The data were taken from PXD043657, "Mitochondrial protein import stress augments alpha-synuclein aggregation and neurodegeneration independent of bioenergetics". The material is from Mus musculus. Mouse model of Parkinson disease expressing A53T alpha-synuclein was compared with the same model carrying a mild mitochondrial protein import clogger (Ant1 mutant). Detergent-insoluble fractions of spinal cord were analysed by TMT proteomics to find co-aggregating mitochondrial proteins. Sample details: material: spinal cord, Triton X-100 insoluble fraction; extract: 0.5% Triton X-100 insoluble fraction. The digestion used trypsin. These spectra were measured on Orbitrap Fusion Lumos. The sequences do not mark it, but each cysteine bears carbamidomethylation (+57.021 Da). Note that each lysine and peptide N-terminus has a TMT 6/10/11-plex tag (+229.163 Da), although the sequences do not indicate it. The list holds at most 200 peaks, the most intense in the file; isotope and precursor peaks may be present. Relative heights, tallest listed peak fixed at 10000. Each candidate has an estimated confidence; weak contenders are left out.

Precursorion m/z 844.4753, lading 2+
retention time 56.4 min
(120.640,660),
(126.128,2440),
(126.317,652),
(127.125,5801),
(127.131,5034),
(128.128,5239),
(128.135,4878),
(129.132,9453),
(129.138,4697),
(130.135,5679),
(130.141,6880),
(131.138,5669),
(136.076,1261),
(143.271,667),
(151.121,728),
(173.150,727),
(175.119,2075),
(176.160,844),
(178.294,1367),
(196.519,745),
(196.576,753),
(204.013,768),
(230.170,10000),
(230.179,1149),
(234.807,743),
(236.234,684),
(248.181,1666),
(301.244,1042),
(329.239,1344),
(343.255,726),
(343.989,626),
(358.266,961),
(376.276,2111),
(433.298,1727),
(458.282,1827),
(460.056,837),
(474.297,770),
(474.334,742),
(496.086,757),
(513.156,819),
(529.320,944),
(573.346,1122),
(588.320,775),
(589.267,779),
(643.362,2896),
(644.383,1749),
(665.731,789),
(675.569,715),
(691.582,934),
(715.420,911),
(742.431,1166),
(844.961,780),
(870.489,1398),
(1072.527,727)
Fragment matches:
126.128: reporter
127.125: reporter
127.131: reporter
128.128: reporter
128.135: reporter
129.132: reporter
129.138: reporter
130.135: reporter
130.141: reporter
131.138: reporter
230.170: tag ion
301.244: a1
329.239: b1
358.266: y1-H2O
376.276: y1
433.298: y2
458.282: b2
529.320: b3
643.362: b4
742.431: b5
870.489: b6
Best hit: VEANVQAGAGEGK
Reliability: 99%
Modified residues: only the fixed ones
Molecular formula: C66[13C]8H124N18[15N]2O24
Calculated monoisotopic mass: 1686.9306 Da
Bonds covered: 8 of 12
Protein match: AHNAK nucleoprotein (Ahnak, E9Q616)
Observed mass: 1686.936 Da
Residues whose order the peaks leave open: A7-E11